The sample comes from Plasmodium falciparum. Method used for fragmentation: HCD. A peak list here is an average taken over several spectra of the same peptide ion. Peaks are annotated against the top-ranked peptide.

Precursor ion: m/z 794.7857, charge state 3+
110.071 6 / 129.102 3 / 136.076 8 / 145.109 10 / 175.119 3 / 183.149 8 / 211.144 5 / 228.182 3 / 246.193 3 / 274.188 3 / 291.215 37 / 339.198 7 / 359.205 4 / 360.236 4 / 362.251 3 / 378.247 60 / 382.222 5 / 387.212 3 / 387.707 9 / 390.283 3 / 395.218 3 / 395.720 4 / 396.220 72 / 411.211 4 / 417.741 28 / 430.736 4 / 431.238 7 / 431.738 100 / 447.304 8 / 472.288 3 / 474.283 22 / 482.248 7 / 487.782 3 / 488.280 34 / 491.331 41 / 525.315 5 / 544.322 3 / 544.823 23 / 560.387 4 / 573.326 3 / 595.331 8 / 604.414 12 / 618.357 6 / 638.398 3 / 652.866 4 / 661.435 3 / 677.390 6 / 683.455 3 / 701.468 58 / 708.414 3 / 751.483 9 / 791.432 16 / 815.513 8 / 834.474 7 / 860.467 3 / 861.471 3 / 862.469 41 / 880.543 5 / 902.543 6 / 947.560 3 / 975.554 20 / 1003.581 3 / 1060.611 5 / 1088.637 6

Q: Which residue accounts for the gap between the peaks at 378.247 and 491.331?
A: gap=113.084; residue=leucine or isoleucine (L/I); residue mass=113.084

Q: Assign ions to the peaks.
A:
tag ion 145.109
int PL-CO 183.149
int PL 211.144
y1-NH3 274.188
y1 291.215
b3++ 339.198
y2-H2O 360.236
y2 378.247
b4-H2O++ 387.212
b4-NH3++ 387.707
b4++ 396.220
b5++ 431.738
b6++ 488.280
y3 491.331
b7++ 544.823
y4 604.414
b8++ 618.357
b9-H2O++ 652.866
b3 677.390
y5-H2O 683.455
y5 701.468
b4 791.432
y6 815.513
a5 834.474
b5 862.469
y7 902.543
a6 947.560
b6 975.554
y8 1003.581
y9 1060.611
b7 1088.637

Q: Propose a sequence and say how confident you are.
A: [iTRAQ4plex]-K[iTRAQ4plex]MENAILFSGTSNPLLSK[iTRAQ4plex], 0.99

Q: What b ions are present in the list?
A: b3, b4, b5, b6, b7 and b8.